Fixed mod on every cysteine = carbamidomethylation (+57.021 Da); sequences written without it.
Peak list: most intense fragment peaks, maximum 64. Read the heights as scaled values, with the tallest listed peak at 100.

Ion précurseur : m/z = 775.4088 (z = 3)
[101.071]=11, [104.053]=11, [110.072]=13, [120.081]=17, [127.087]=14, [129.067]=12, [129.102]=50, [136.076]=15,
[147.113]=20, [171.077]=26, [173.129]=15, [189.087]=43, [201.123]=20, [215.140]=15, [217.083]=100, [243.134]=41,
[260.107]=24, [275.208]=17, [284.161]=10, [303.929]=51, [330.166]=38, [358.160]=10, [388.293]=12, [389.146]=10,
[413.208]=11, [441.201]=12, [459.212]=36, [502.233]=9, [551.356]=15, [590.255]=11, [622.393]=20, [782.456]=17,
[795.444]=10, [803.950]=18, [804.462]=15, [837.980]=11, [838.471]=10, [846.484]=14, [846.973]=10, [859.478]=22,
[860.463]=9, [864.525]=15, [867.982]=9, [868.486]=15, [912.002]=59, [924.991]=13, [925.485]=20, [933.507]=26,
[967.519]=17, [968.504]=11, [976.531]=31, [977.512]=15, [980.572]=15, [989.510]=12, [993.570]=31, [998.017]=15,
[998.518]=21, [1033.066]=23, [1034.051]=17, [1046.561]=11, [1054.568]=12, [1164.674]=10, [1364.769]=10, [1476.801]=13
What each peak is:
ion	m/z
y1 +K	147.11
y2 +K	275.21
y3 +L	388.29
y4 +Y	551.36
y5 +A	622.39
y7 +EL	864.53
y8 +E	993.57
y9 +K(+43.01)	1164.67
y11 +SL	1364.77
y13^2 +IE	803.95
y14^2 +Q	867.98
y15^2 +M	933.51
y16^2 +E	998.02
y17^2 +L	1054.57
b2 +TD	217.08
b3 +L	330.17
b4 +E	459.21
b5 +M	590.26
y1-18	129.10
y8-17	976.53
y12-17	1476.80
y13-17^2	795.44
y14-17^2	859.48
y15-17^2	924.99
y16-17^2	989.51
b4-18	441.20
a2	189.09
int. SL-28	173.13
int. SL	201.12
int. LE-28	215.14
int. LE	243.13
int. MQ	260.11
int. DLE	358.16
int. LEMQ	502.23
imm Q	101.07
imm M	104.05
imm Y	136.08
y14^2 iso1	868.49
y15-17^2 iso1	925.49
y16^2 iso1	998.52
Top hit: TDLEMQIESLK(+43.01)EELAYLKK
Probability: 90%
Modifications: carbamylation on K11
Elemental formula: C102H170N24O35S
Calculated mass: 2323.1981 Da
Source protein: Keratin, type I cytoskeletal 19 (Krt19, P19001)
Taxon: Mus musculus
Neutral mass: 2323.205 Da

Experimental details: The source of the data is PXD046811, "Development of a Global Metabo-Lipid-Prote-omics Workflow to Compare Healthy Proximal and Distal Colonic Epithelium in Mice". The sample under study is from Mus musculus. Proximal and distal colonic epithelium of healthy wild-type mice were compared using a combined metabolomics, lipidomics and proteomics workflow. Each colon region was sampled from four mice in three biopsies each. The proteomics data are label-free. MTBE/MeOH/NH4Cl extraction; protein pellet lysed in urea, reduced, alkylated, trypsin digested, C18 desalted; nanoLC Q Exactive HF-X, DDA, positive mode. Proteins were digested with trypsin. Mass spectrometer Q Exactive HF-X, fragmentation HCD.